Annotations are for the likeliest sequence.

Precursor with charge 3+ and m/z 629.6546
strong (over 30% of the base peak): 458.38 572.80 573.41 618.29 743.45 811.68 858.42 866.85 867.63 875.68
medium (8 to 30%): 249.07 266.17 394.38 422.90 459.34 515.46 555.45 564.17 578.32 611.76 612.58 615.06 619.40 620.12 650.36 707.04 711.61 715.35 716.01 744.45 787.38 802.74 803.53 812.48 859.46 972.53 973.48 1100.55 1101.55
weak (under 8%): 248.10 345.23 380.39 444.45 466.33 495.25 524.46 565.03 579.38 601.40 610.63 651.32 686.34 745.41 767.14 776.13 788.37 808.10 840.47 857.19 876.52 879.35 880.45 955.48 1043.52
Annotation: 345.23 -> y3, 458.38 -> y4, 573.41 -> y5, 686.34 -> y6, 743.45 -> y7, 858.42 -> y8, 972.53 -> y9, 1043.52 -> y10, 1100.55 -> y11, 711.61 -> y14^2+, 776.13 -> y15^2+, 811.68 -> y16^2+, 875.68 -> y17^2+, 266.17 -> b2, 466.33 -> b4, 650.36 -> b6, 787.38 -> b7, 394.38 -> b7^2+, 422.90 -> b8^2+, 515.46 -> b10^2+, 572.80 -> b11^2+, 601.40 -> b12^2+, 715.35 -> b14^2+, 857.19 -> b17^2+, 840.47 -> y8-H2O, 955.48 -> y9-NH3, 248.10 -> b2-H2O, 249.07 -> b2-NH3, 459.34 -> y4 isotope, 651.32 -> b6 isotope, 744.45 -> y7 isotope, 788.37 -> b7 isotope, 859.46 -> y8 isotope, 973.48 -> y9 isotope, 1101.55 -> y11 isotope
Proposed peptide: HQAELAHGANN(+0.98)GLDIAVR, near certain, 98%
PTMs: deamidation on N11
Chemical formula: C79H127N27O27
Calculated monoisotopic mass: 1885.9395 Da
Matched intensity: 64%
Backbone bonds with an ion: 15 of 17
From protein: L-ascorbate peroxidase, cytosolic (APX1, P48534)

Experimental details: The sample comes from Lathyrus oleraceus. The study compares root proteome responses of a highly symbiotically responsive pea genotype (k-8274) and a low-responsive genotype (k-3358) grown in non-sterile soil. Plants were left uninoculated, given mineral nitrogen, inoculated with rhizobia, or co-inoculated with rhizobia and arbuscular mycorrhizal fungi, and roots were harvested after four weeks. This deposit holds only a subset of runs (control and rhizobia plus AMF). Sample conditions: strain: k-3358 (low responsive); material: root; treatment: non-inoculated control; time: 4 weeks growth; medium: non-sterile soil. Proteins were cut into peptides with trypsin. MS instrument: LTQ Orbitrap | fragmentation: CID. The fragment scans are low resolution (about ±0.5 m/z).